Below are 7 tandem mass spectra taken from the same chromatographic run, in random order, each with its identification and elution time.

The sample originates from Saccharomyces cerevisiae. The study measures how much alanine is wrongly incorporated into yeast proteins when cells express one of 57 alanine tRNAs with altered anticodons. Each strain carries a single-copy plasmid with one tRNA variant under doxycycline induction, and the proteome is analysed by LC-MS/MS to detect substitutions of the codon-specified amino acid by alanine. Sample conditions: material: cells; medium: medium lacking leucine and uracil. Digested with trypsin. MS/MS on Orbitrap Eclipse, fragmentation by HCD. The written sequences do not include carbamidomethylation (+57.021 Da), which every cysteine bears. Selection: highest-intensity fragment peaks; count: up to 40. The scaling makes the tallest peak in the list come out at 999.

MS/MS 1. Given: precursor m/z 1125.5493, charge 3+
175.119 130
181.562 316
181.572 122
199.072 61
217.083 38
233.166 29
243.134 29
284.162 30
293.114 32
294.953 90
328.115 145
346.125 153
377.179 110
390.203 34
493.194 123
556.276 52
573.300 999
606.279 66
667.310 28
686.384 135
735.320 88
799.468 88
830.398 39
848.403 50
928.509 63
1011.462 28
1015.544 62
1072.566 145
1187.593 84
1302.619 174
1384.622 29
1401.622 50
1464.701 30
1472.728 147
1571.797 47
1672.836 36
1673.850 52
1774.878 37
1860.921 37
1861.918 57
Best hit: DTEFIELYENFLSTTVK(+42.01)DDGSELLPVSDR
Conf.: secure
Ions assigned:
- y1, 175.119
- b2-18, 199.072
- b2, 217.083
- int. IE, 243.134
- int. PVS, 284.162
- int. YE, 293.114
- b3-18, 328.115
- b3, 346.125
- y3, 377.179
- int. EFI, 390.203
- b4, 493.194
- y5-17, 556.276
- y5, 573.300
- b5, 606.279
- y6, 686.384
- b6, 735.320
- y7, 799.468
- b7-18, 830.398
- b7, 848.403
- y8, 928.509
- b8, 1011.462
- y9, 1015.544
- y10, 1072.566
- y11, 1187.593
- y12, 1302.619
- b11, 1401.622
- y13, 1472.728
- y14, 1571.797
- y15, 1672.836
- y15 isotope, 1673.850
- y17, 1860.921
- y17 isotope, 1861.918
Elution time: 106.9 minutes

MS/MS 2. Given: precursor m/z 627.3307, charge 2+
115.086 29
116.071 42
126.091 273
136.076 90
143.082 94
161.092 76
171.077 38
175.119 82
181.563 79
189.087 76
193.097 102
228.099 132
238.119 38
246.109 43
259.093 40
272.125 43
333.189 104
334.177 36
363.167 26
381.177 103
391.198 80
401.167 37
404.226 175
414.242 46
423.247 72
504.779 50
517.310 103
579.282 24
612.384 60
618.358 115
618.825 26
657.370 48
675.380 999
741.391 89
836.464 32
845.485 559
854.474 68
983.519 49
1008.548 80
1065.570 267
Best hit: STGYK(+42.01)GTIAGTR
Conf.: secure
Ions assigned:
- imm. K(ac)-17, 126.091
- imm. Y, 136.076
- a2, 161.092
- b2-18, 171.077
- y1, 175.119
- b2, 189.087
- b3-18, 228.099
- b3, 246.109
- y3, 333.189
- int. YK(+42.01), 334.177
- int. GYK(+42.01), 391.198
- y4, 404.226
- y8-18^2, 414.242
- y8^2, 423.247
- y9^2, 504.779
- y5, 517.310
- b5, 579.282
- y6, 618.358
- y7-18, 657.370
- y7, 675.380
- y8, 845.485
- y9, 1008.548
- y10, 1065.570
Elution time: 27.5 minutes

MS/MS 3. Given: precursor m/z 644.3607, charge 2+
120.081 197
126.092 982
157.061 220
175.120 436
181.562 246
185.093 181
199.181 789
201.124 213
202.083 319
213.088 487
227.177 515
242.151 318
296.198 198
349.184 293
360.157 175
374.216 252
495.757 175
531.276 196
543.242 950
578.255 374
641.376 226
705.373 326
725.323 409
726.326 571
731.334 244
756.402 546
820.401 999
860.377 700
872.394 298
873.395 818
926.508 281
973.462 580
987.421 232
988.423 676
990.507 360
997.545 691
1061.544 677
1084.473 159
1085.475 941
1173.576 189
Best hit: LLAK(+42.01)DAM(+15.99)IAQR
Conf.: secure
Ions assigned:
- imm. K(ac)-17, 126.092
- y1, 175.120
- a2, 199.181
- b2, 227.177
- y3, 374.216
- y8^2, 495.757
- y9^2, 531.276
- y6-64, 641.376
- y6, 705.373
- y7-64, 756.402
- y7, 820.401
- y8-64, 926.508
- y8, 990.507
- y9-64, 997.545
- y9, 1061.544
Elution time: 37.3 minutes

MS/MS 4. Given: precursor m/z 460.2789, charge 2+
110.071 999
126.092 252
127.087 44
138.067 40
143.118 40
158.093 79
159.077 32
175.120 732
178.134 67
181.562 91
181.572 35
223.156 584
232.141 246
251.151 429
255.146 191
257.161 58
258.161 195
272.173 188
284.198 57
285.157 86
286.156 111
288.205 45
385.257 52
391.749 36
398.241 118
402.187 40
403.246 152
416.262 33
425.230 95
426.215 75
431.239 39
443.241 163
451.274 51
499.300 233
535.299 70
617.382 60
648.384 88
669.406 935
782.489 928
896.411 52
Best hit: HLK(+42.01)NIPR
Conf.: secure
Ions assigned:
- imm. H, 110.071
- imm. K(ac)-17, 126.092
- imm. K(ac), 143.118
- y1-17, 158.093
- y1, 175.120
- a2, 223.156
- b2, 251.151
- y2-17, 255.146
- int. K(+42.01)N-28, 257.161
- y2, 272.173
- int. LK(+42.01), 284.198
- int. K(+42.01)N, 285.157
- y3, 385.257
- y6^2, 391.749
- int. LK(+42.01)N, 398.241
- b3-18, 403.246
- prec-18^2, 451.274
- y4, 499.300
- b4, 535.299
- b5, 648.384
- y5, 669.406
- y6, 782.489
Elution time: 19.7 minutes

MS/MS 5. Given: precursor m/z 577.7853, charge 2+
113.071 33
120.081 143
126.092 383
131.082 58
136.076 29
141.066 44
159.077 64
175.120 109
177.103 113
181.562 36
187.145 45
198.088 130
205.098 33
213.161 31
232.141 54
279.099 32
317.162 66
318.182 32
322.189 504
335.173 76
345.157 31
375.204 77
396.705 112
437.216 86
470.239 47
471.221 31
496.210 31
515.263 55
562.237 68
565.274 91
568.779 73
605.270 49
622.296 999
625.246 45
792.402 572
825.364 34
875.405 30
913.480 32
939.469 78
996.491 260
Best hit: GTGFK(+42.01)GQDFR
Conf.: secure
Ions assigned:
- imm. F, 120.081
- imm. K(ac)-17, 126.092
- a2, 131.082
- b2-18, 141.066
- b2, 159.077
- y1, 175.120
- int. GF-28, 177.103
- b3-18, 198.088
- int. GF, 205.098
- int. FK(+42.01), 318.182
- y2, 322.189
- b4-18, 345.157
- int. GFK(+42.01), 375.204
- y6^2, 396.705
- y3, 437.216
- y7^2, 470.239
- int. K(+42.01)GQD, 471.221
- b5-18, 515.263
- y4, 565.274
- prec-18^2, 568.779
- y5-17, 605.270
- y5, 622.296
- y6, 792.402
- y7, 939.469
- y8, 996.491
Elution time: 34.7 minutes

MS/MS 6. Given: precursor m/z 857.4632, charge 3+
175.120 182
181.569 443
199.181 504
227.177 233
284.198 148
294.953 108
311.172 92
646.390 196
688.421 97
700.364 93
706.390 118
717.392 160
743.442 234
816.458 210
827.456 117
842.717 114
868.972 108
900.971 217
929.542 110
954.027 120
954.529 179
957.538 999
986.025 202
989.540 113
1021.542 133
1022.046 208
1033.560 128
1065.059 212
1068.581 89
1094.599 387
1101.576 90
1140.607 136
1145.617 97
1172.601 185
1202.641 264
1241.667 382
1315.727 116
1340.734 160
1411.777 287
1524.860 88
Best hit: LLGSASAGIM(+15.99)EIAVFHPVDTISK(+42.01)R
Conf.: secure
Ions assigned:
- y1, 175.120
- a2, 199.181
- b2, 227.177
- b3, 284.198
- y5, 646.390
- y12^2, 706.390
- y14^2, 827.456
- y15-64^2, 868.972
- y15^2, 900.971
- y17-64^2, 954.027
- y17-64^2 isotope, 954.529
- y8, 957.538
- y17^2, 986.025
- y18-64^2, 989.540
- y18^2, 1021.542
- y18^2 isotope, 1022.046
- y19^2, 1065.059
- y9, 1094.599
- y22-64^2, 1140.607
- y22^2, 1172.601
- y10, 1241.667
- y11, 1340.734
- y12, 1411.777
- y13, 1524.860
Elution time: 76.3 minutes

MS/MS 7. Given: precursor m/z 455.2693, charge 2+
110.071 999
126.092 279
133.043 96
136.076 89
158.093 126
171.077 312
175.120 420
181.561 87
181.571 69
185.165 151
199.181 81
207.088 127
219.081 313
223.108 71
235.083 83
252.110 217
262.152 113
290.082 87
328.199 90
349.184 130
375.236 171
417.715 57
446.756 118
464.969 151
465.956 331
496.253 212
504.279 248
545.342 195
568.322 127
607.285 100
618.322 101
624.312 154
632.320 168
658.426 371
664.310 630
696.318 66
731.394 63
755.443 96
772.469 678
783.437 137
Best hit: HNLSLK(+42.01)R
Conf.: secure
Ions assigned:
- imm. H, 110.071
- imm. K(ac)-17, 126.092
- y1-17, 158.093
- y1, 175.120
- b2-17, 235.083
- b2, 252.110
- y2-17, 328.199
- prec-17^2, 446.756
- y4, 545.342
- y5, 658.426
- y6-17, 755.443
- y6, 772.469
Elution time: 19.0 minutes